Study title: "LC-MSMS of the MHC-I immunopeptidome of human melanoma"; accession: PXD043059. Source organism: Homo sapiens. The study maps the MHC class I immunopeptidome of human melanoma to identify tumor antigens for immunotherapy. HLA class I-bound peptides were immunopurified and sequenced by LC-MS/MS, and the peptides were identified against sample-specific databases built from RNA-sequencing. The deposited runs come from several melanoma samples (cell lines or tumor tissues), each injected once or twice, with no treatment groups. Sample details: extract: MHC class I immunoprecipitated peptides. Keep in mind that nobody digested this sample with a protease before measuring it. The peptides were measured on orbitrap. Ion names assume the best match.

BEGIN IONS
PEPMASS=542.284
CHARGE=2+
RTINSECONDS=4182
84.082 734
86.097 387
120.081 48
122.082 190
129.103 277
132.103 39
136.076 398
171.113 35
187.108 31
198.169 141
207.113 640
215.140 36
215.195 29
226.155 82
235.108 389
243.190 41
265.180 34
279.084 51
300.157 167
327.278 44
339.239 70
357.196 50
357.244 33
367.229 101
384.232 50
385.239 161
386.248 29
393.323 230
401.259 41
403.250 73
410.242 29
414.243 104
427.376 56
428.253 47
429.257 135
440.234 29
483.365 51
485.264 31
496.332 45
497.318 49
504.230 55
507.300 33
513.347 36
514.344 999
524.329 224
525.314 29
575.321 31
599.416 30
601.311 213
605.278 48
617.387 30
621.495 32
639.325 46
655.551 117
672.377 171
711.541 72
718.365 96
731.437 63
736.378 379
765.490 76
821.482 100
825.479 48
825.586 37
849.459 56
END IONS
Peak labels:
| m/z | ion |
|---|---|
| 84.082 | imm. K-NH3 |
| 207.113 | a2 |
| 136.076 | imm. Y |
| 235.108 | b2 |
| 86.097 | imm. L/I |
| 736.378 | y6 |
| 672.377 | y6-CH4SO |
| 718.365 | y6-H2O |
| 339.239 | int. LPK |
| 849.459 | y7 |
| 504.230 | int. PKMM[Oxidation] |
| 357.196 | int. PKM |
| 605.278 | int. PKMM[Oxidation]T |
| 639.325 | y5 |
| 132.103 | y1 |
| 215.140 | y2-H2O |
| 575.321 | y5-CH4SO |
Ranked matches:
1) AYLPKMM[Oxidation]TL: 0.70
2) AYLPKM[Oxidation]MTL: 0.25
Source protein: Elongin-A (ELOA, Q14241)
Protein positions: 543-551
Organism: Homo sapiens